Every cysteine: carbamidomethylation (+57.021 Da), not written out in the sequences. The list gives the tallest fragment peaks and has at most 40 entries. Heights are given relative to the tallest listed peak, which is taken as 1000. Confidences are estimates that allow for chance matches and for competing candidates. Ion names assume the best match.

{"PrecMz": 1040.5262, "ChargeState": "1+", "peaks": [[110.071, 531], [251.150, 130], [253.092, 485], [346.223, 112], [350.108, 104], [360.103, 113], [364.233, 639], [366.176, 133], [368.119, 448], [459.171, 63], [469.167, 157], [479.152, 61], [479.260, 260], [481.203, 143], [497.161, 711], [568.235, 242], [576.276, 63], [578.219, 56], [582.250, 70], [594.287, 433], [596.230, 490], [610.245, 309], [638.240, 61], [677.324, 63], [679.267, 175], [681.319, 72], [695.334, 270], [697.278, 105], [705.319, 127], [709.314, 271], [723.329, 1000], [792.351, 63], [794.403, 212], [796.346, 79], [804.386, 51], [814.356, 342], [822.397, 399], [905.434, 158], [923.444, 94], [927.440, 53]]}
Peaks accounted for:
| m/z | ion |
|---|---|
| 110.071 | imm. H |
| 251.150 | int LH |
| 253.092 | int HD |
| 360.103 | int DDE |
| 364.233 | b(3)+ |
| 366.176 | int LHD |
| 368.119 | int HDD |
| 459.171 | int DDEV |
| 479.260 | b(4)+ |
| 481.203 | int LHDD |
| 497.161 | int HDDE |
| 576.276 | b(5)-H2O+ |
| 594.287 | b(5)+ |
| 695.334 | a(6)+ |
| 705.319 | b(6)-H2O+ |
| 723.329 | b(6)+ |
| 794.403 | a(7)+ |
| 796.346 | y(7)-H2O+ |
| 804.386 | b(7)-H2O+ |
| 814.356 | y(7)+ |
| 822.397 | b(7)+ |
| 905.434 | b(8)-H2O+ |
| 923.444 | b(8)+ |
| 927.440 | y(8)+ |
Sequence: ILHDDEVTV
Confidence in the match: 99%
Elemental formula: C45H73N11O17 | Calculated mass: 1039.5186 Da | Error: +0.3 ppm

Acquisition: The spectra come from peptides that were not subjected to protease digestion. MS/MS acquired on Orbitrap Fusion Lumos.